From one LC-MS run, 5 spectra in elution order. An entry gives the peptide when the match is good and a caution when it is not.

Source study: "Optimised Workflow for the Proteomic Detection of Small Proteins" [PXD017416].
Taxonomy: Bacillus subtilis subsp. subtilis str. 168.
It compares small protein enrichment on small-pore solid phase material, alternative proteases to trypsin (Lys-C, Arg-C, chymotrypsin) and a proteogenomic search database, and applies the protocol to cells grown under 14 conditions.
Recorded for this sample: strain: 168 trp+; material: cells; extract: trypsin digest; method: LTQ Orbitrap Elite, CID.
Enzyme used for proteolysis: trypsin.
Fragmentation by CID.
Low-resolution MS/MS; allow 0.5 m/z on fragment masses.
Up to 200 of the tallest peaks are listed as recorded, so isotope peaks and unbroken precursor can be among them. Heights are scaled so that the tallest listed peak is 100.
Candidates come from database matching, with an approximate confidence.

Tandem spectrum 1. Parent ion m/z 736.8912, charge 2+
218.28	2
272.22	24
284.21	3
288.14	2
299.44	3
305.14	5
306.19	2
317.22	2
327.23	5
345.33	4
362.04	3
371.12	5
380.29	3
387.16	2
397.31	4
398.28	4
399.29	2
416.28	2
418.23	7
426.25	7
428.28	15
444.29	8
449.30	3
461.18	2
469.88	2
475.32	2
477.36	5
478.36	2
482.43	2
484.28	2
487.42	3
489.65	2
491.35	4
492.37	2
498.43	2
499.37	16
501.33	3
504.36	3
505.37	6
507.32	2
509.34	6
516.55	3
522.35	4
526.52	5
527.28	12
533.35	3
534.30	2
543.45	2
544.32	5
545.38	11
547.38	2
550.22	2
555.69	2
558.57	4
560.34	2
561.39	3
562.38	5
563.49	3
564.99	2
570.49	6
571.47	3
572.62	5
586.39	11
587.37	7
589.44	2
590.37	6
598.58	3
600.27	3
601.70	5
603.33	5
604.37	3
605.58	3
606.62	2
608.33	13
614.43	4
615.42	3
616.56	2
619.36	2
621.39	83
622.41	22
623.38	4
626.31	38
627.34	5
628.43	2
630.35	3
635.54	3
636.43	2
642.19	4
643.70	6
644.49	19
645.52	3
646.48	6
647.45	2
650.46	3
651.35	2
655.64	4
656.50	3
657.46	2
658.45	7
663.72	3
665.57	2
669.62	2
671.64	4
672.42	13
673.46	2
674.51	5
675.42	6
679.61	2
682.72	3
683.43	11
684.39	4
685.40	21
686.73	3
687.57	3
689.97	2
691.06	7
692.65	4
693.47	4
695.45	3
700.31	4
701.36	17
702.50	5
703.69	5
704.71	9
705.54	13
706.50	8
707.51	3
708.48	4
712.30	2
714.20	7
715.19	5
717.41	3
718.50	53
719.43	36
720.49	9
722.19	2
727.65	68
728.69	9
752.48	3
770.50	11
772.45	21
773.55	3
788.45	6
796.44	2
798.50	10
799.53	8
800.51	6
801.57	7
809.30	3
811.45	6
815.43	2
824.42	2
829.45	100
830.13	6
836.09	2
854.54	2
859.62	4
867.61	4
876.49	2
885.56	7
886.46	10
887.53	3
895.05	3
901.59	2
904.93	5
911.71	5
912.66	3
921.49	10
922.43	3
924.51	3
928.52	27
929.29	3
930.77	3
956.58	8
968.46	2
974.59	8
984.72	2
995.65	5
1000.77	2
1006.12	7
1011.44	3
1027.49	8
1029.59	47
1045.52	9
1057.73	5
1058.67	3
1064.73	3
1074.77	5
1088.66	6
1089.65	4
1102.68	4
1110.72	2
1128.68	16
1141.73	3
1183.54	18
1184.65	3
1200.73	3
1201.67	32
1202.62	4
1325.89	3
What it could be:
1) SGSIVTVGSN(+0.98)AAGVPR: 0.99
PTMs: deamidation on N10
Monoisotopic mass: 1471.7631 Da
Source protein: 2,3-dihydro-2,3-dihydroxybenzoate dehydrogenase (dhbA, P39071)
Position in protein: 136-151
Residues the ladder does not order: S1-S3, N10-A11, P15-R16
Ion assignments:
y(2) 272.22
y(4) 428.28
y(5) 499.37
y(7) 685.40
y(8) 772.45
y(9) 829.45
y(10) 928.52
y(11) 1029.59
y(12) 1128.68
y(13)++ 621.39
b(5) 444.29
b(6) 545.38
b(7) 644.49
b(8) 701.36
b(9) 788.45
b(11) 974.59
b(12) 1045.52
b(13) 1102.68
b(14) 1201.67
y(9)-H2O 811.45
b(4)-H2O 327.23
b(5)-H2O 426.25
b(6)-H2O 527.28
b(7)-H2O 626.31
b(8)-H2O 683.43
b(9)-H2O 770.50
b(10)-NH3 886.46
b(14)-H2O 1183.54
a(4) 317.22
a(5) 416.28
parent-H2O++ 727.65
b(7)-H2O isotope 627.34
b(7) isotope 645.52
b(8)-H2O isotope 684.39
b(8) isotope 702.50
y(8) isotope 773.55
b(10)-NH3 isotope 887.53
b(14) isotope 1202.62

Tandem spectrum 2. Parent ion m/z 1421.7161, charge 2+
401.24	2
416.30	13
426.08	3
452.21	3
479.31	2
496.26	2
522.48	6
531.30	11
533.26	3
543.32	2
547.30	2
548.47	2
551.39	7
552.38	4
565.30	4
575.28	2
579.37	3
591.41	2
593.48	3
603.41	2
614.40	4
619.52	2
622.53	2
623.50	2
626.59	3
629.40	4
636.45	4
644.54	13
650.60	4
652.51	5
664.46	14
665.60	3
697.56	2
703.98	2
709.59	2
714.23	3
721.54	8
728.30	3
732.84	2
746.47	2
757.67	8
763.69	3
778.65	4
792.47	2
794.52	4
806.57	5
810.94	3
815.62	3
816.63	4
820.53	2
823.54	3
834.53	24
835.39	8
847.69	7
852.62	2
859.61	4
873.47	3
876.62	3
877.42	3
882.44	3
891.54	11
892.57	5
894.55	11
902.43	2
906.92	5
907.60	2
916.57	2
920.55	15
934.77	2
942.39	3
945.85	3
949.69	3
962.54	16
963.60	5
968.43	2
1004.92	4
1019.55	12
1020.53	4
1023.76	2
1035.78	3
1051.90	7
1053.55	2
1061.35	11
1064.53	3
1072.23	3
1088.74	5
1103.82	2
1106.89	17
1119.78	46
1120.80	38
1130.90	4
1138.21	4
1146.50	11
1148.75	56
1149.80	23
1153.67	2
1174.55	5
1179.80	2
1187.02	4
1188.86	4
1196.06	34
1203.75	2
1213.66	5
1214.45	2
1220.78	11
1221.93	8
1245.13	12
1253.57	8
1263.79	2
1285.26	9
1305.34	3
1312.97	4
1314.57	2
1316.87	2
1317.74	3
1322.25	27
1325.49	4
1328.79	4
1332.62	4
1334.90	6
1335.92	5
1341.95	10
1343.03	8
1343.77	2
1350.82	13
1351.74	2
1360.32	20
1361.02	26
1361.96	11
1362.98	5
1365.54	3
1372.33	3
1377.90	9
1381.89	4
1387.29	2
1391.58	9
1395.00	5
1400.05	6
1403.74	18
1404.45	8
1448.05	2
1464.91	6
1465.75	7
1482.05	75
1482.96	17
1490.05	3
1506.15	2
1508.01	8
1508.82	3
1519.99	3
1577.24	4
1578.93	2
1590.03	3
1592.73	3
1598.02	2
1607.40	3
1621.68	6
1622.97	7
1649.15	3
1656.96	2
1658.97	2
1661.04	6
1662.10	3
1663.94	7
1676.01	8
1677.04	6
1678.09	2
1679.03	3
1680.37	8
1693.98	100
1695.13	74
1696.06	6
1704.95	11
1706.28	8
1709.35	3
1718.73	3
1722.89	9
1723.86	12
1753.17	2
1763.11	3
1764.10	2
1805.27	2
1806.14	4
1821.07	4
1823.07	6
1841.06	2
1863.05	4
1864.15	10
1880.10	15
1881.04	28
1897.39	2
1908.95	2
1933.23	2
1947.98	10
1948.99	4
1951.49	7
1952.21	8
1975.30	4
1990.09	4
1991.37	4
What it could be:
1) AAGHDVIGLGAGEPDFN(+0.98)TPQHIIDAAVR: 0.45
2) AAGHDVIGLGAGEPDFNTPQ(+0.98)HIIDAAVR: 0.35
3) AAGHDVIGLGAGEPDFNTPQHIIDAAVR with an M+1 precursor: 0.10
Deamidation and a 13C precursor both add about 1 Da.
Source protein: Aspartate aminotransferase (aspB, P53001)
Position in protein: 27-54
Ion assignments (top candidate):
y(4) 416.30
y(5) 531.30
y(6) 644.54
y(7) 757.67
y(8) 894.55
y(10) 1119.78
y(11) 1220.78
y(17) 1881.04
y(18) 1952.21
y(23)++ 1196.06
y(25)++ 1322.25
y(26)++ 1350.82
b(5) 452.21
b(6) 551.39
b(7) 664.46
b(8) 721.54
b(9) 834.53
b(10) 891.54
b(11) 962.54
b(12) 1019.55
b(13) 1148.75
b(16) 1508.01
b(17) 1622.97
b(18) 1723.86
b(19) 1821.07
b(26)++ 1285.26
y(8)-H2O 876.62
y(13)-H2O 1464.91
y(17)-H2O 1863.05
y(26)-H2O++ 1341.95
b(9)-H2O 816.63
a(7) 636.45
a(9) 806.57
b(7) isotope 665.60
b(9) isotope 835.39
b(10) isotope 892.57
b(11) isotope 963.60
b(12) isotope 1020.53
y(10) isotope 1120.80
b(13) isotope 1149.80
y(11) isotope 1221.93
b(16) isotope 1508.82

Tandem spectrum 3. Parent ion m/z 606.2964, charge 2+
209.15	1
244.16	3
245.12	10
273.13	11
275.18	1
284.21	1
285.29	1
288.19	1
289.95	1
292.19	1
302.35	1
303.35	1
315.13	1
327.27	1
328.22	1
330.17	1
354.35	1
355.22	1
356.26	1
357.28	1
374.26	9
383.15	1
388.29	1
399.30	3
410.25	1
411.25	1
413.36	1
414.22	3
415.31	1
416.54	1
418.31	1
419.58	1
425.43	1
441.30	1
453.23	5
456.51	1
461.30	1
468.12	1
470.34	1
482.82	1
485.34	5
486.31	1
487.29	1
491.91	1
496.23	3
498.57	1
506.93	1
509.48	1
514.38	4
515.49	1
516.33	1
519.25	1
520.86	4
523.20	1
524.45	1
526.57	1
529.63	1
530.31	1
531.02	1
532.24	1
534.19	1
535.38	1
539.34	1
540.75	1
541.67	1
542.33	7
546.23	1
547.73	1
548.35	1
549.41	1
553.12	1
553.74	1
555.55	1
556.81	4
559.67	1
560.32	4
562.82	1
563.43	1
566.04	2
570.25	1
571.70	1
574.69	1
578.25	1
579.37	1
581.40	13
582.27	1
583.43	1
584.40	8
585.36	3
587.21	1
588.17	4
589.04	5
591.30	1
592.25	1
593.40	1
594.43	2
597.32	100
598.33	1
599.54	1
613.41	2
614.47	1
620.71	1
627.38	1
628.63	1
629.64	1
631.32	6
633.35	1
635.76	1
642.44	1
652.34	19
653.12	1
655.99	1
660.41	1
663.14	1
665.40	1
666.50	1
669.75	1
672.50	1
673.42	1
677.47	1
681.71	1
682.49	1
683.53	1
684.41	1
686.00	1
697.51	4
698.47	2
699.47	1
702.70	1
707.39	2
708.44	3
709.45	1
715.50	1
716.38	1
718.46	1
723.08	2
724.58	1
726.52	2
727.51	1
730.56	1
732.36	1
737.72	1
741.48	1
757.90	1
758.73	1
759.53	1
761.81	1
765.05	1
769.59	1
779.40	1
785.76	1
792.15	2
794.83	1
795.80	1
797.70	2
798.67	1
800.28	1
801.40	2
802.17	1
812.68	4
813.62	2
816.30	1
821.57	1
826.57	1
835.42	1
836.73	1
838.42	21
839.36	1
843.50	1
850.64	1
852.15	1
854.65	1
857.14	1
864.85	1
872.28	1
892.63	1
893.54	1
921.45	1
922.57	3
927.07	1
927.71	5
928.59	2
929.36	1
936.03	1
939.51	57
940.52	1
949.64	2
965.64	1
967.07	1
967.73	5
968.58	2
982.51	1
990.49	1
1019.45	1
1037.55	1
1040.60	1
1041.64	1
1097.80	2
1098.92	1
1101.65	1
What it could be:
1) (+26.02)-VFTWAQYDR: 0.65
Ion assignments:
y(3) 453.23
y(4) 581.40
y(5) 652.34
y(6) 838.42
y(7) 939.51
b(3) 374.26
b(4) 560.32
b(5) 631.32
b(7) 922.57
b(4)-H2O 542.33
a(2) 245.12
b(2) or y(2)-NH3 273.13
parent-H2O++ 597.32
y(4) isotope 582.27
y(6) isotope 839.36
y(7) isotope 940.52

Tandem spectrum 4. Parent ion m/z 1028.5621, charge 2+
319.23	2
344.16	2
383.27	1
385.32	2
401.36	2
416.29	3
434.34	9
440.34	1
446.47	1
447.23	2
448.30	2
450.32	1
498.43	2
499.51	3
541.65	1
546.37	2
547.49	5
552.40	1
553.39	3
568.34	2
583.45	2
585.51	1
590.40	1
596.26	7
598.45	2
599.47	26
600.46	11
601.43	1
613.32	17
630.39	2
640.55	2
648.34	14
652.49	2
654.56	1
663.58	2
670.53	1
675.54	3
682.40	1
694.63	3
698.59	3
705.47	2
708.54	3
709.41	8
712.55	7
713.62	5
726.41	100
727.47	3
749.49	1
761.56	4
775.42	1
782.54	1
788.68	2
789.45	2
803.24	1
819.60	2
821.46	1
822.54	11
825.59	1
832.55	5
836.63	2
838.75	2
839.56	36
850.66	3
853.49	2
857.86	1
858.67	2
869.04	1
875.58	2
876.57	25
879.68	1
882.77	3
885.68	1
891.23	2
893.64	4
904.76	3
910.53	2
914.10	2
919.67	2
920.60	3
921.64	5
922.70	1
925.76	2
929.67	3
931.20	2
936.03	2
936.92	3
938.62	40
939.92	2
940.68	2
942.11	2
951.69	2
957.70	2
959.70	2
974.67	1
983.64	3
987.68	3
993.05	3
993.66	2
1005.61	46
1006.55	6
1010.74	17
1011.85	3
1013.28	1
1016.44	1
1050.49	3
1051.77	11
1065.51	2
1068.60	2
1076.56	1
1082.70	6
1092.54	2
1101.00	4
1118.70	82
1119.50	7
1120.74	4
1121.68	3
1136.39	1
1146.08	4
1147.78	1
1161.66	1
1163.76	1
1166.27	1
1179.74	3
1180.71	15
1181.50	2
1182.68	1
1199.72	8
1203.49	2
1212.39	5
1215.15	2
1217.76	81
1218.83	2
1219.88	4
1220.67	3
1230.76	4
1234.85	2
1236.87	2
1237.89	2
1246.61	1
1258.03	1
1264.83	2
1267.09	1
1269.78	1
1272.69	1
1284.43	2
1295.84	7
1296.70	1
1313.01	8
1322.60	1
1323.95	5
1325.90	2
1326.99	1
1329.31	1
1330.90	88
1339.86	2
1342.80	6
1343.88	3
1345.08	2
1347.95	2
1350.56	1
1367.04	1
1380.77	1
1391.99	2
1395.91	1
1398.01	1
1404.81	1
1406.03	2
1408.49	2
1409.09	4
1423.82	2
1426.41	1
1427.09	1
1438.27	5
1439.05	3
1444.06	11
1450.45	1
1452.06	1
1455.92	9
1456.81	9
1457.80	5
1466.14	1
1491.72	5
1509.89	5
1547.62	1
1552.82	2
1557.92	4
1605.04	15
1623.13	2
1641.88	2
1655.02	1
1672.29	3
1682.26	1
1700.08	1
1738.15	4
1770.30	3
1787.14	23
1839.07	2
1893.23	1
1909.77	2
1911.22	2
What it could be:
1) (+57.02)-VIDNNIIVLEDLTLDTAK: 0.70
Ion assignments:
y(3) 319.23
y(4) 434.34
y(5) 547.49
y(6) 648.34
y(7) 761.56
y(8) 876.57
y(9) 1005.61
y(10) 1118.70
y(11) 1217.76
y(12) 1330.90
y(13) 1444.06
y(14) 1557.92
y(15)++ 836.63
y(16) 1787.14
b(3) 385.32
b(5) 613.32
b(6) 726.41
b(7) 839.56
b(8) 938.62
b(9) 1051.77
b(10) 1180.71
b(11) 1295.84
b(13) 1509.89
b(15) 1738.15
y(4)-H2O 416.29
y(6)-H2O 630.39
y(9)-H2O 987.68
y(11)-H2O 1199.72
b(6)-H2O 708.54
b(6)-NH3 709.41
b(7)-NH3 822.54
b(8)-H2O 920.60
b(8)-NH3 921.64
b(14)-H2O 1605.04
b(6) isotope 727.47
b(8)-NH3 isotope 922.70
y(9) isotope 1006.55
y(10) isotope 1119.50
y(11) isotope 1218.83
b(11) isotope 1296.70

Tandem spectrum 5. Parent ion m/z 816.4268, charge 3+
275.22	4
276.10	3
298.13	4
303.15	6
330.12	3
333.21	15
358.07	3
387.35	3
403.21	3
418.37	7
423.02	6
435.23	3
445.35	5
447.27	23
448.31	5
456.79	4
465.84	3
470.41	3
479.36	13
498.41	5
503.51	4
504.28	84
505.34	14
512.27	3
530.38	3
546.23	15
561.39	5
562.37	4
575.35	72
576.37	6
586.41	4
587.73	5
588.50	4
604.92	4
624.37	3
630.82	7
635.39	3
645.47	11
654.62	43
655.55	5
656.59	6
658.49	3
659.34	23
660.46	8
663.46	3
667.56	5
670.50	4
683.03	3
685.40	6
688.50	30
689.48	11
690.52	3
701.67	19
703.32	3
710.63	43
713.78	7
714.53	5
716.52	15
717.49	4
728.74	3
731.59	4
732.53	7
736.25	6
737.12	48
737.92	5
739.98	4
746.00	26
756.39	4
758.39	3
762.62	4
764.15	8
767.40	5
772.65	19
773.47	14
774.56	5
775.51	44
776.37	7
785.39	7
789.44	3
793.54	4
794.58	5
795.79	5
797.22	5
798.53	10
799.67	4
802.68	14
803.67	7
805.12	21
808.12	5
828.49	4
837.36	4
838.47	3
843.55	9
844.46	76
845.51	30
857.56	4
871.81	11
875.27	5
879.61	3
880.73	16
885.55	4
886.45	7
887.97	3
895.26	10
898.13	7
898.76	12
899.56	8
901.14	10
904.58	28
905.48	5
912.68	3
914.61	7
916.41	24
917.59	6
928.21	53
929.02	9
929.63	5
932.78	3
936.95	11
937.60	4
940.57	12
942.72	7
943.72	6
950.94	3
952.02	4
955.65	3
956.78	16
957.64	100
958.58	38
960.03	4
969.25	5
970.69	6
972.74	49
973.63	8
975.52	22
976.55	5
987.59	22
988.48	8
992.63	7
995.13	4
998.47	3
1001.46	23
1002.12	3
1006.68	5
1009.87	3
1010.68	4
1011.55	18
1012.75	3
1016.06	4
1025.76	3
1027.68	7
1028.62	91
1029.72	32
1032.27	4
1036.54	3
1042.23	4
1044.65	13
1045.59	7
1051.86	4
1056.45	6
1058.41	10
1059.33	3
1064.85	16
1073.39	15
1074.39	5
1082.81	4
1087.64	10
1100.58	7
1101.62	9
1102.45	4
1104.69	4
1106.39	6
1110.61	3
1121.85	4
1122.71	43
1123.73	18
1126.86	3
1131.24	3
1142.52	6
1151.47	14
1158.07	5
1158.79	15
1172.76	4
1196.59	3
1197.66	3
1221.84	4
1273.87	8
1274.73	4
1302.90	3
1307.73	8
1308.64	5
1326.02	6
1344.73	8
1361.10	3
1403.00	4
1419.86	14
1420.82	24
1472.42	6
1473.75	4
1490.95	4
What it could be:
1) (+26.02)-IYDQLNAIAPTVFAESLAGNWK: 0.75
Ion assignments:
y(2) 333.21
y(3) 447.27
y(4) 504.28
y(5) 575.35
y(6) 688.50
y(7) 775.51
y(8) 904.58
y(9) 975.52
y(10) 1122.71
y(13) 1419.86
y(13)++ 710.63
y(14)++ 746.00
y(15)++ 802.68
y(17)++ 895.26
y(20)++ 1073.39
b(2) 303.15
b(4) 546.23
b(5) 659.34
b(7) 844.46
b(8) 957.64
b(9) 1028.62
b(13)++ 737.12
b(14)++ 772.65
b(16)++ 880.73
b(17)++ 936.95
b(18)++ 972.74
b(20)++ 1058.41
b(21)++ 1151.47
b(8)-NH3 940.57
b(9)-NH3 1011.55
b(12)-H2O 1307.73
b(12)-H2O++ 654.62
b(17)-H2O++ 928.21
a(2) 275.22
y(3) isotope 448.31
y(4) isotope 505.34
y(5) isotope 576.37
b(5) isotope 660.46
y(6) isotope 689.48
y(7) isotope 776.37
b(7) isotope 845.51
y(8) isotope 905.48
b(8) isotope 958.58
y(9) isotope 976.55
b(9) isotope 1029.72
y(10) isotope 1123.73
b(12)-H2O isotope 1308.64